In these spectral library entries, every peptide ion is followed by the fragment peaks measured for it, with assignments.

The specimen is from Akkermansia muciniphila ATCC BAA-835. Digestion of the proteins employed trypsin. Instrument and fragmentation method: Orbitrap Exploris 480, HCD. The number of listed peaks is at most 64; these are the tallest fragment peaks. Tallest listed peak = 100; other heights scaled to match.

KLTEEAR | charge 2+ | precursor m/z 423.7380
101.107;4 (a1)
102.055;2 (Imm-E)
102.092;2
129.102;62
140.070;2
158.093;2 (y1-NH3)
175.119;10 (y1)
185.092;3
197.165;10
201.088;1 (internal-EA)
203.103;2 (internal-TE-CO)
213.088;2 (internal-TE-H2O)
214.191;2 (a2)
224.176;4 (b2-H2O)
225.158;4 (b2-NH3)
229.130;2 (y2-NH3)
231.098;2 (internal-TE)
238.119;1
242.186;6 (b2)
246.156;17 (y2)
288.204;3
308.693;2
340.163;1
359.216;3
360.140;2 (internal-TEE)
375.198;8 (y3)
405.727;3
406.220;5
406.716;2
414.732;20 (parent-H2O++)
415.228;17 (parent-NH3++)
416.297;6
504.241;12 (y4)
545.341;6
561.263;3
570.257;1
584.297;1 (b5-NH3)
587.277;6 (y5-H2O)
588.269;3
601.323;1 (b5)
605.289;100 (y5)
616.378;9
674.352;1
700.364;6 (y6-H2O)
701.359;3
717.426;2
718.373;77 (y6)
728.358;7
Estimated confidence: 0.99

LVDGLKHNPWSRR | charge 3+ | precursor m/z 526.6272
110.071;15 (Imm-H)
120.081;36
129.102;26
130.086;5
147.113;12
175.119;17 (y1)
185.165;29 (a2)
207.113;5
213.160;6 (b2)
224.115;4
235.083;20
252.109;32
260.197;5
294.182;3
365.194;7
417.568;6 (y10+++)
455.909;10 (y11+++)
476.748;7 (y7++)
478.227;4
488.932;8 (y12+++)
489.266;8 (y12+++ 13C)
489.615;25
492.942;8
502.272;3
508.787;4
510.274;12
515.950;7
516.276;23
520.930;6
521.625;3
521.952;38
540.794;8 (y8++)
547.343;8
565.333;7
600.332;6
608.845;87
615.330;3 (b11-H2O++)
617.333;5 (y10-NH3++)
624.337;3
625.847;29 (y10++)
643.295;4
656.385;4
656.878;5
665.387;100
670.373;13
672.842;5
674.356;4 (y11-H2O++)
674.850;11 (y11-NH3++)
683.360;82 (y11++)
694.389;12
707.360;5
716.360;14
724.388;4 (y12-NH3++)
732.895;22 (y12++)
733.908;6
759.416;9
771.405;3
783.444;4
793.459;13
878.558;4
886.430;3
906.542;9
1042.570;5
1155.647;4
Estimated confidence: 0.99

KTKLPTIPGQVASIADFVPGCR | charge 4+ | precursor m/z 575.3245
101.071;5 (Imm-Q)
102.055;11
110.072;5
120.081;60 (Imm-F)
129.102;17
132.102;16
136.076;9
159.092;5
173.093;5
173.129;7
175.119;11 (y1)
199.108;5 (internal-PT)
201.087;6
216.605;20 (y4++)
227.103;13
228.171;4
235.108;8
244.167;4
246.157;5
283.141;8 (internal-PGQ)
322.156;4
334.178;5
335.148;5 (y3)
350.148;9
374.214;8
382.210;6 (internal-PGQV)
415.177;8 (y4-NH3)
432.202;100 (y4)
434.200;6
453.246;6 (internal-PGQVA)
521.283;23
531.272;16 (y5)
532.828;13 (b10++)
550.820;6
557.356;8
582.361;11 (b11++)
592.319;30
593.219;11
593.344;7
604.302;8
617.879;7 (b12++)
645.843;8
646.342;8
652.390;17 (b13-H2O++)
661.400;15 (b13++)
678.342;16 (y6)
681.362;6
718.328;9
721.363;30
744.439;5
768.110;8
782.514;17 (b7)
792.402;21
793.373;29 (y7)
805.492;7
805.811;18
810.969;24 (b16++)
819.329;22
820.321;8
839.423;9
864.399;15 (y8)
884.511;6 (b17++)
905.482;5 (y18-H2O++)
932.414;7
Estimated confidence: 0.99

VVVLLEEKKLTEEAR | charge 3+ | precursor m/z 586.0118
129.102;10
171.149;74 (a2)
175.118;4 (y1)
185.165;10 (internal-VL-CO)
199.120;1
199.144;53 (b2)
199.181;3 (internal-LL-CO)
213.160;12 (internal-VL)
227.177;3 (internal-LL)
240.134;6
243.133;4 (internal-LE)
246.156;14 (y2)
253.192;3
259.092;2 (internal-EE)
298.212;13 (b3)
312.229;4 (internal-VVL)
326.245;3 (internal-VLL)
356.218;1 (internal-LLE)
372.177;3 (internal-LEE)
375.198;5 (y3)
411.296;2 (b4)
423.737;3 (y7++)
425.313;2 (internal-VVLL)
449.248;3
455.285;2 (internal-VLLE)
485.262;3 (internal-LLEE)
486.941;3 (y12+++)
487.282;2
487.788;6 (y8++)
504.242;5 (y4)
519.965;6 (y13+++)
543.299;5 (y9-H2O++)
552.307;7 (y9++)
552.987;2 (y14+++)
553.320;4 (y14+++ 13C)
584.329;2
605.287;16 (y5)
607.823;7 (y10-H2O++)
616.828;17 (y10++)
628.364;2
664.363;2 (y11-H2O++)
664.863;3 (y11-H2O++ 13C)
673.369;51 (y11++)
712.413;3
718.373;24 (y6)
720.913;3 (y12-H2O++)
721.407;3
729.911;53 (y12++)
730.582;2
741.452;3
770.440;5 (y13-H2O++)
770.937;6 (y13-NH3++)
779.446;100 (y13++)
780.138;2
828.981;18 (y14++)
840.518;4
841.509;2
846.468;23 (y7)
953.601;2
974.567;11 (y8)
1103.607;8 (y9)
1232.646;9 (y10)
1312.741;2
1345.738;5 (y11)
Estimated confidence: 0.99

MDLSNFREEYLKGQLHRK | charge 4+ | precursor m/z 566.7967
104.053;70 (Imm-M)
110.071;8 (Imm-H)
129.102;39 (y1-H2O)
136.076;7 (Imm-Y)
174.058;9
201.069;13
201.123;15 (internal-LS)
219.080;16 (a2)
229.118;3 (internal-DL)
244.165;7
247.075;27 (b2)
303.212;4 (y2)
369.723;12 (y6++)
425.260;3 (y7-NH3++)
433.770;14 (y7++)
440.273;10 (y3)
490.313;4 (y8++)
544.947;3
553.358;10 (y4)
554.794;6
555.046;7
562.296;3 (parent-H2O++++)
562.544;7 (parent-NH3++++)
562.794;4 (parent-NH3++++ 13C)
568.650;3 (y13+++)
571.844;7 (y9++)
592.977;5
601.655;4
601.985;5
606.662;10 (y14+++)
610.343;7
624.997;3
630.004;6
630.670;7
635.674;42 (y15+++)
667.369;5
667.698;9
669.014;14
673.370;72 (y16+++)
681.418;6 (y5)
700.036;3
704.875;4
705.707;9
706.038;16
711.712;100 (y17+++)
715.042;4
715.374;7
719.409;5
721.414;5 (y6-NH3)
738.437;52 (y6)
763.341;3
866.533;14 (y7)
876.415;4
888.964;4
909.998;4
926.395;4
944.501;4 (y15-NH3++)
953.013;11 (y15++)
953.506;14
991.447;7
1039.482;10
1152.566;8
1154.514;8
1267.597;10
Estimated confidence: 0.99